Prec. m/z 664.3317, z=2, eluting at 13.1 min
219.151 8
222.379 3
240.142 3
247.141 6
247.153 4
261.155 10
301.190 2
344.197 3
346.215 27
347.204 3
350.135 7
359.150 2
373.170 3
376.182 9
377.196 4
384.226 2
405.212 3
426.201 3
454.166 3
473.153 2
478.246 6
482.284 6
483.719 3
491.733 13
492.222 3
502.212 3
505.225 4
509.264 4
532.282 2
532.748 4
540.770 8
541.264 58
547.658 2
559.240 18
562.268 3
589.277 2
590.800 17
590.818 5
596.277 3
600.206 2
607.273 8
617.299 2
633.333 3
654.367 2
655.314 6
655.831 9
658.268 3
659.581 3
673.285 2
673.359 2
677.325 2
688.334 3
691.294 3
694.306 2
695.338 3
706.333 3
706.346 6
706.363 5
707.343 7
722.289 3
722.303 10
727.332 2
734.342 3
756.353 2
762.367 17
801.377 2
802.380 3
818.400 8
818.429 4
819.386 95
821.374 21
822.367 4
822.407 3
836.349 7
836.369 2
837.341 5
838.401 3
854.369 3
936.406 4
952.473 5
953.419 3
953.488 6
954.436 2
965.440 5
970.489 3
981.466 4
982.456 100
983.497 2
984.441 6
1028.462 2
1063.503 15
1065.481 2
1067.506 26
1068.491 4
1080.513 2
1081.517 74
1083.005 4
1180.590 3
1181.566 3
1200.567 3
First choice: FVVYGEKEN[Deamidated]NK (prob. 98%)
Modified residues: deamidation on N9 | Calculated monoisotopic mass: 1326.6456 Da | Mass error: +2.5 ppm | Explained intensity: 64% | Bond coverage: 10 of 10 | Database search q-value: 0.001 | Measured neutral mass: 1326.649 Da | Residues whose order the peaks leave open: none
What each peak is: [(219.151, "a2"), (247.141, "b2"), (261.155, "y2"), (346.215, "b3"), (350.135, "int. YGE"), (359.150, "y3-NH3"), (373.170, "y6-NH3++"), (376.182, "y3"), (491.733, "y8++"), (505.225, "y4"), (532.748, "y9-NH3++"), (541.264, "y9++"), (590.800, "y10++"), (633.333, "y5"), (655.314, "precursor-H2O++"), (677.325, "b6-H2O"), (695.338, "b6"), (762.367, "y6"), (801.377, "y7-H2O"), (819.386, "y7"), (952.473, "b8"), (965.440, "y8-NH3"), (982.456, "y8"), (1063.503, "y9-H2O"), (1067.506, "b9"), (1081.517, "y9"), (1180.590, "y10"), (1181.566, "b10")]

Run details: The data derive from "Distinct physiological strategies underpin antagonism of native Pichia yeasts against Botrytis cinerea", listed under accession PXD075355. Species listed for the study: Pichia kudriavzevii and Pichia kluyveri. Sample conditions: material: cells from culture; treatment: mono-culture. Protein cleavage by trypsin. The data come from timsTOF Pro.